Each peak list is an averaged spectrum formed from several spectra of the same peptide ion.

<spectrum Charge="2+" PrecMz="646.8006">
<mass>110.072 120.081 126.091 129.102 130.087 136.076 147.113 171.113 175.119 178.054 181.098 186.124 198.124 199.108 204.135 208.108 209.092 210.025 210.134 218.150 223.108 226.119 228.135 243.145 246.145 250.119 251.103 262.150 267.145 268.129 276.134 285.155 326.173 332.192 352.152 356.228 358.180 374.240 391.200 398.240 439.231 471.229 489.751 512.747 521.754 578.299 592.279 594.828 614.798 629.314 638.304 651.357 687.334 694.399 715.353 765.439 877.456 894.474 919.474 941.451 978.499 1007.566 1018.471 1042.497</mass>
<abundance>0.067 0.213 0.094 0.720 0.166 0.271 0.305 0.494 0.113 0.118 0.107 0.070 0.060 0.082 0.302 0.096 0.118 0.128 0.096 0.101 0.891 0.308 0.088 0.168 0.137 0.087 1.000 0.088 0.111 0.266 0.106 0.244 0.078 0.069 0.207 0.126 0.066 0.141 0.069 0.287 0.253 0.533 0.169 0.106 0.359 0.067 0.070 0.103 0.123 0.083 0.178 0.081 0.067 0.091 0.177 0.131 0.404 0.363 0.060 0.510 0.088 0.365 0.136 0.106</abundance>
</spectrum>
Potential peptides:
#1 SYTPEHM[+15.9949]VNAK (firm)
Modified residues: oxidation on M7 | Calculated mass: 1291.5867 Da | Cleavages seen: 7 of 10
Peak identities:
  110.072 imm. H
  129.102 y1-H2O
  130.087 y1-NH3
  136.076 imm. Y
  147.113 y1
  171.113 internal TP-CO
  181.098 internal TP-H2O
  199.108 internal TP
  218.150 y2
  223.108 a2
  251.103 b2
  285.155 internal VNA
  332.192 y3
  352.152 b3
  358.180 y6^2+
  439.231 y8-CH4SO^2+
  471.229 y8^2+
  489.751 y9-CH4SO^2+
  512.747 y9-H2O^2+
  521.754 y9^2+
  578.299 y5
  614.798 precursor-CH4SO^2+
  651.357 y6-CH4SO
  715.353 y6
  877.456 y8-CH4SO
  941.451 y8
  978.499 y9-CH4SO
  1042.497 y9

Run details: The biological material was derived from Escherichia coli. Dissociation method: HCD.